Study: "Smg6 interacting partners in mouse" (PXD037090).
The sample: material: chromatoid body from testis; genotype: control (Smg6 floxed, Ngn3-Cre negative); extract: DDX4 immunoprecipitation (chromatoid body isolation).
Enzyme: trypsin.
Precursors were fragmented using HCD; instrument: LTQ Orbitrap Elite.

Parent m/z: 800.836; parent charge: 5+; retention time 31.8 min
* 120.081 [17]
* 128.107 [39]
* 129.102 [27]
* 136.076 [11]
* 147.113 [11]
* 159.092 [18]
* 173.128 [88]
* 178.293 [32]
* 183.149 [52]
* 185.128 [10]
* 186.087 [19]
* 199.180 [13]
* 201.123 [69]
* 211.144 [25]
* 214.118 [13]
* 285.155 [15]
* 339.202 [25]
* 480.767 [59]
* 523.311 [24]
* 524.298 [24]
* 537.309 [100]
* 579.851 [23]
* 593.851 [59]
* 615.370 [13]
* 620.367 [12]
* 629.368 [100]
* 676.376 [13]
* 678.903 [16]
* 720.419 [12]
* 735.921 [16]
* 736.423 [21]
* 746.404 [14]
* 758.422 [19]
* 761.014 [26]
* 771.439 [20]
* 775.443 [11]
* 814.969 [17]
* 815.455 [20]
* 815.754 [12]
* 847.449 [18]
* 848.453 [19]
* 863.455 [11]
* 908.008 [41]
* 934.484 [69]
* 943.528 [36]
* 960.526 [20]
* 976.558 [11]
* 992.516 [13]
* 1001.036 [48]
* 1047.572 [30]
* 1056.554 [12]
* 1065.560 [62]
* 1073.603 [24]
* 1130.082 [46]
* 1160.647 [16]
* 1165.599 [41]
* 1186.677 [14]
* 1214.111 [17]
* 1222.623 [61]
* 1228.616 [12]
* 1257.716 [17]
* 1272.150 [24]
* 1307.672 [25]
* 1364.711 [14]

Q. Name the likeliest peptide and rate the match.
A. VTPIQTVHVGQLLAVNAEEDAWLRAQIISTDENKIK (0.99)

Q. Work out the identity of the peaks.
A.
y1-H2O: 129.102
y1: 147.113
immonium W: 159.092
a2: 173.128
PI-CO internal: 183.149
LA internal: 185.128
GQ internal: 186.087
b2: 201.123
PI internal: 211.144
VN internal: 214.118
VGQ internal: 285.155
PIQ internal: 339.202
PIQTVH internal: 676.376
b14-H2O++: 720.419
y6: 746.404
y13++: 758.422
y14++: 814.969
y7: 847.449
y7 iso1: 848.453
y15++: 908.008
y8: 934.484
y16++: 943.528
y17++: 1001.036
y9: 1047.572
y18-H2O++: 1056.554
y18++: 1065.560
y19++: 1130.082
b11: 1160.647
y20++: 1165.599
y21-NH3++: 1214.111
y21++: 1222.623
y22++: 1272.150
y23++: 1307.672